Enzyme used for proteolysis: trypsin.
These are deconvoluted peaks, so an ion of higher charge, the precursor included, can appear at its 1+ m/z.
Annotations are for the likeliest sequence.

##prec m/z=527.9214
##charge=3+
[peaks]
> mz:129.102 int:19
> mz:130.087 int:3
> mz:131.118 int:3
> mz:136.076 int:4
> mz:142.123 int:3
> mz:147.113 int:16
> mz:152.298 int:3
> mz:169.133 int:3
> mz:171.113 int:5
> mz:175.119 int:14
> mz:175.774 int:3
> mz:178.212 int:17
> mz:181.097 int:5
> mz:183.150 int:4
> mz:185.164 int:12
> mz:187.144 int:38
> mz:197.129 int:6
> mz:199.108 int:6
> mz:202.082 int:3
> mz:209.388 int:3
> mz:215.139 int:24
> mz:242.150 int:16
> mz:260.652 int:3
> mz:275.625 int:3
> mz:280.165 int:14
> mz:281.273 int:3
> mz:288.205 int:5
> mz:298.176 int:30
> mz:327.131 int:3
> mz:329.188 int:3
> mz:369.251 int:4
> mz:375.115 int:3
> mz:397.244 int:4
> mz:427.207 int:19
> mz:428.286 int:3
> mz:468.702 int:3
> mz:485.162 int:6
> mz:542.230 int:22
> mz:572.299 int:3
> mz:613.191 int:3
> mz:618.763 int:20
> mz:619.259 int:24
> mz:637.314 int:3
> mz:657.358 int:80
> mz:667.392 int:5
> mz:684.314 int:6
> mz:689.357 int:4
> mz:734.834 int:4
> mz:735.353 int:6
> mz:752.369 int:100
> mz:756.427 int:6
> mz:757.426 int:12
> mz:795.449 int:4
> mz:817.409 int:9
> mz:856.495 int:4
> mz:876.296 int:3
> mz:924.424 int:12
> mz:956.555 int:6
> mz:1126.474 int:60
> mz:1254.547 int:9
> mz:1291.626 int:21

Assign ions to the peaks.
y1+ 175.119 | a2+ 187.144 | b2-H2O+ 197.129 | b2+ 215.139 | int IQ 242.150 | int SDGD 375.115 | y3+ 427.207 | y4+ 542.230 | y11-H2O++ 618.763 | y11-NH3++ 619.259 | y5-H2O+ 637.314 | y12++ 684.314 | y13++ 734.834 | y6-NH3+ 735.353 | y6+ 752.369 | y8+ 924.424 | y10+ 1126.474 | y11+ 1254.547

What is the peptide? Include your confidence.
ITIQSDGDPIDHDR
Estimated probability: 99%
Competing matches: none

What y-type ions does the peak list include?
y1, y3, y4, y6, y8, y10, y11, y12 and y13.

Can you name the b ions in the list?
b2.

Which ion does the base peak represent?
The peak at m/z 752.369 is the ion y6+, which here means the last 6 residues (PIDHDR), charge 1+.